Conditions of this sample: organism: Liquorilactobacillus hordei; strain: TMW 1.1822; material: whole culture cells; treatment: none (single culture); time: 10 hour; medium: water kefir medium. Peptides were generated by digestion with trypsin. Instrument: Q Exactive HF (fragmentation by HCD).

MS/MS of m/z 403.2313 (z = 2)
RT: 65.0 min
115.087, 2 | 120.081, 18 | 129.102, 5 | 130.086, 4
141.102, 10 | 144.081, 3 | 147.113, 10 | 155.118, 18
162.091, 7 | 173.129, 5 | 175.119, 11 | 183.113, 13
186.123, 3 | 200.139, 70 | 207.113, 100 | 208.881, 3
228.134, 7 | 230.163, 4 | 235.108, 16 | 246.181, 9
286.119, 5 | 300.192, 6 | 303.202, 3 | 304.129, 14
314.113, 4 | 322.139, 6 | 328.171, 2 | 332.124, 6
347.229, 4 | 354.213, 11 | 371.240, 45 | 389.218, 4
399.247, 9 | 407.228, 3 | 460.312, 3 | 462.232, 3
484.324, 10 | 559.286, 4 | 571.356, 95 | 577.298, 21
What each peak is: y1+ 175.119 | y3+ 371.240 | y4+ 484.324 | y5+ 571.356 | b2+ 235.108 | b3+ 322.139 | y3-NH3+ 354.213 | b3-H2O+ 304.129 | a2+ 207.113 | imm F 120.081
ID: SFSIPVR, high
Precursor error: -1.7 ppm | From protein: Cyclopropane-fatty-acyl-phospholipid synthase (BSQ49_10060, A0A3Q8CKS4) | Protein's organism: Liquorilactobacillus hordei | Stretches of unproven order: S1-F2, P5-V6